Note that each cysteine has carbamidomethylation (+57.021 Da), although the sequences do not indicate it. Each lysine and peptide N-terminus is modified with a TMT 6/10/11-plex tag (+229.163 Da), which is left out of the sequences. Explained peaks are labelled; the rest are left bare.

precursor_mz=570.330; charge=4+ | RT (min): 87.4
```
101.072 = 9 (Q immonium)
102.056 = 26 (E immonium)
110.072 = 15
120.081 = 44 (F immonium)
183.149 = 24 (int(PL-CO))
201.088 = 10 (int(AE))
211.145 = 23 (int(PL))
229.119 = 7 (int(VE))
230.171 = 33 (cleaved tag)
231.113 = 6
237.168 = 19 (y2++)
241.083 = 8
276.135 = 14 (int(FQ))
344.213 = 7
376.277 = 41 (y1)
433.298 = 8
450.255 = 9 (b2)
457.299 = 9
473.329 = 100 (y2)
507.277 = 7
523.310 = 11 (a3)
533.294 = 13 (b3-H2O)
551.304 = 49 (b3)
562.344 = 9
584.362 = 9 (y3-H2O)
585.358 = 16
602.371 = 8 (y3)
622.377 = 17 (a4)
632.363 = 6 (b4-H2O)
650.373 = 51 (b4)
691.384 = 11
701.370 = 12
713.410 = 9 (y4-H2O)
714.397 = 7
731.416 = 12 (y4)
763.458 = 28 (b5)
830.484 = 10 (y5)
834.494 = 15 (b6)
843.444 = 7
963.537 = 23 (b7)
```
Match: YGTVLAEFQPLVEEPK 90%
Modifications: only the fixed ones; Share of listed intensity explained: 84%; Backbone bonds with an ion: 11 of 15; Taxon: Mus musculus; Order taken from the database: Y1-G2, F8-L11

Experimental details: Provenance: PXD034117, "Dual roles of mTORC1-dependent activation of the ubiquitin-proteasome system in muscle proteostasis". The sample material stems from Mus musculus. Recorded for this sample: material: skeletal muscle. Proteins were subjected to digestion with trypsin. Instrument: Q Exactive HF.